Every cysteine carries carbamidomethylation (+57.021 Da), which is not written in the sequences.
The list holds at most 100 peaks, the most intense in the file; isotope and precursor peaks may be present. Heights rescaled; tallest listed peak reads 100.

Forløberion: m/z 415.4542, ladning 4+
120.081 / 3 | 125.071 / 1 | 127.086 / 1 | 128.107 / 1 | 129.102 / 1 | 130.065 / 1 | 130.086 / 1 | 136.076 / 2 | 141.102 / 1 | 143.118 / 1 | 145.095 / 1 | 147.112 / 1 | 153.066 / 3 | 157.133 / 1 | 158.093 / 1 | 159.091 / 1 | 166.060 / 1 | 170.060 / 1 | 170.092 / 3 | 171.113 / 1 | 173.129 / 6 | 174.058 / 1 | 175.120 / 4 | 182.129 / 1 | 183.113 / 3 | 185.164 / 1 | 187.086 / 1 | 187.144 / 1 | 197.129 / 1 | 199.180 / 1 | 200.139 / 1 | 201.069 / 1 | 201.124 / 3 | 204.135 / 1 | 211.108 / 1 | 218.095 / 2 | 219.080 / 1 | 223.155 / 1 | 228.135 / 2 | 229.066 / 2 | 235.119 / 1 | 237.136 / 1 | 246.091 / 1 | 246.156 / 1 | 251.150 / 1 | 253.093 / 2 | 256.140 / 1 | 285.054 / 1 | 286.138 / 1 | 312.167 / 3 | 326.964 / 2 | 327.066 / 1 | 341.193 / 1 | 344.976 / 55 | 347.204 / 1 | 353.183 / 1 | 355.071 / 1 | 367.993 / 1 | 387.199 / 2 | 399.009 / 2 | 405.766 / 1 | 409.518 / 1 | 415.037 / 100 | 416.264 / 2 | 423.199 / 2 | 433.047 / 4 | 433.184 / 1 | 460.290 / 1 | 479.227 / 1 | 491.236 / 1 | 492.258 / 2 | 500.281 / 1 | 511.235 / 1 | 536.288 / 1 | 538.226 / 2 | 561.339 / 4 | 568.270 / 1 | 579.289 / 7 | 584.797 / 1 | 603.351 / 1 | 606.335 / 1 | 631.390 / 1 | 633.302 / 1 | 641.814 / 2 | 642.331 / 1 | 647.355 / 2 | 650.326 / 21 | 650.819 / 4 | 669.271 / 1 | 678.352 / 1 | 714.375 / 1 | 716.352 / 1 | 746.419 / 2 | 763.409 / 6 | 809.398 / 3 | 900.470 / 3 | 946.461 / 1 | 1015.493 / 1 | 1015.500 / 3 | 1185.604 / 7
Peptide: AGVNNPVDESESLTAR - very likely, 90%
Elemental formula: C67H111N21O28
Mass error: -1.8 ppm
Matched intensity: 12%
Bond coverage: 6 of 15
From protein: Cyclic GMP-AMP synthase (DM877_04610, A0A4Q2ECP3)
Protein positions: 286-301
Measured neutral mass: 1657.788 Da
Order not fixed by the main ion series: A1-V3, N4-E9, S10-S12
What each peak is: y1-NH3 at 158.093 | y1 at 175.120 | a3 at 200.139 | b3 at 228.135 | y2 at 246.156 | y3 at 347.204 | y4 at 460.290 | y12-H2O 2+ at 650.326 | y13 2+ at 716.352 | y7 at 763.409

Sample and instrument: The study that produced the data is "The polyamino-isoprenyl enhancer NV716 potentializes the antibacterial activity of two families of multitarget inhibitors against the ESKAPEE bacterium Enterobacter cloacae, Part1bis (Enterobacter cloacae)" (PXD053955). Taxon: Enterobacter cloacae. Experimental condition: strain: ATCC 23355; material: cell lysate; extract: streptavidin enrichment of click-labelled proteins. Protease for the digest: trypsin. Acquired on Q Exactive Plus. Charge deconvolution was applied to those fragments whose charge was readable.